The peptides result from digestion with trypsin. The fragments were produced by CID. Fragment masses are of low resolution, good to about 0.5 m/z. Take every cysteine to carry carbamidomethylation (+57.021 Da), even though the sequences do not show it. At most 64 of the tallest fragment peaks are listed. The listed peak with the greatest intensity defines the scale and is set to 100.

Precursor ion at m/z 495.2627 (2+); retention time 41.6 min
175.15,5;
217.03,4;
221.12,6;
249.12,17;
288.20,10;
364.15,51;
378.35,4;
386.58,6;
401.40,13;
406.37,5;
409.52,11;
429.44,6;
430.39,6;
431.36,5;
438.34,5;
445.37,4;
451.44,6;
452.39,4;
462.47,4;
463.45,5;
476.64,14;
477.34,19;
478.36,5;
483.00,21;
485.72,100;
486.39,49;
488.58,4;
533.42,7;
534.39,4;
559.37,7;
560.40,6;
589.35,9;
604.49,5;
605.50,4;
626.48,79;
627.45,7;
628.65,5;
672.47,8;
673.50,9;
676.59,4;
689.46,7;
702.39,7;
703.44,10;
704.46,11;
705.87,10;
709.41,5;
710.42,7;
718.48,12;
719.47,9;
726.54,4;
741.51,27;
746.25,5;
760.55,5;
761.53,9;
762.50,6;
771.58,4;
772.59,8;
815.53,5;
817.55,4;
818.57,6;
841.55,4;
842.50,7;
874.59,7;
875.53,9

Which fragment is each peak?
{"175.15": "y1", "221.12": "a2", "249.12": "b2", "288.20": "y2", "364.15": "b3", "401.40": "y3", "486.39": "precursor-H2O++", "589.35": "b5", "626.48": "y5", "627.45": "y5 13C", "702.39": "b6", "741.51": "y6", "815.53": "b7"}

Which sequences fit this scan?
[-17.0265]-QHDPQLLR [high, 95%]

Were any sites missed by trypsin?
There are none.

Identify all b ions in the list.
b2, b3, b5, b6 and b7.